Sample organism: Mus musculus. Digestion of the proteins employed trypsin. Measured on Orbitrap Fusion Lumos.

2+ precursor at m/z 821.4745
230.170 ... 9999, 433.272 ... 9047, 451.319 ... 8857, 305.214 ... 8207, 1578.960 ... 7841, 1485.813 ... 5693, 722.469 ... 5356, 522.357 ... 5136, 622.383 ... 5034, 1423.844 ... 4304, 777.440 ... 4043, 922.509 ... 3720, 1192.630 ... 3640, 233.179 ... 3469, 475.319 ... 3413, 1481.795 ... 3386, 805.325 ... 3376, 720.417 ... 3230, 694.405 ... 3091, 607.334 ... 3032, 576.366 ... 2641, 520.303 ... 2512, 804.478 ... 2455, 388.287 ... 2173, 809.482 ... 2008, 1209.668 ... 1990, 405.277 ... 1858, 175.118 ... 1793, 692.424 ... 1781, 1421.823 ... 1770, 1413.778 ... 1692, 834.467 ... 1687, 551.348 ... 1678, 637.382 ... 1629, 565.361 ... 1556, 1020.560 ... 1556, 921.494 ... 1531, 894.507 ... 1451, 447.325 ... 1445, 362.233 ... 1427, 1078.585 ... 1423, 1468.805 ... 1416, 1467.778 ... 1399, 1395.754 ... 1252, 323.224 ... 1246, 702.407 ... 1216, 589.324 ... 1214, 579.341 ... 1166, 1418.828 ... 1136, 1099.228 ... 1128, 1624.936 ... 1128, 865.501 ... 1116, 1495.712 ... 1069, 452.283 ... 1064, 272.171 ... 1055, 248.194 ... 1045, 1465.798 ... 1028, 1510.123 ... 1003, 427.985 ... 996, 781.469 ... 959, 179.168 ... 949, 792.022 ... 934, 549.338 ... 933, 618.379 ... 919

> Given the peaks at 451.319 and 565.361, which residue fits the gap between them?
Gap: 114.042 | Match: asparagine (N) | Residue mass: 114.043

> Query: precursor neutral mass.
1640.934 Da [(m/z − 1.00728) × 2].

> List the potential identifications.
(tmtpro)-QSSLGGSVGNK(tmtpro)
How sure: 99%
Alternative assignments: n/a

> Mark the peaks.
451.319 [y1], 565.361 [y2], 622.383 [y3], 865.501 [y6], 1209.668 [y10], 433.272 [b1], 520.303 [b2], 607.334 [b3], 720.417 [b4], 777.440 [b5], 834.467 [b6], 921.494 [b7], 1020.560 [b8], 589.324 [b3-H2O], 702.407 [b4-H2O], 405.277 [a1], 579.341 [a3], 692.424 [a4], 305.214 [tag ion]

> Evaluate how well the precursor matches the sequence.
The calculated m/z is 821.4744, so the error is +0.1 ppm.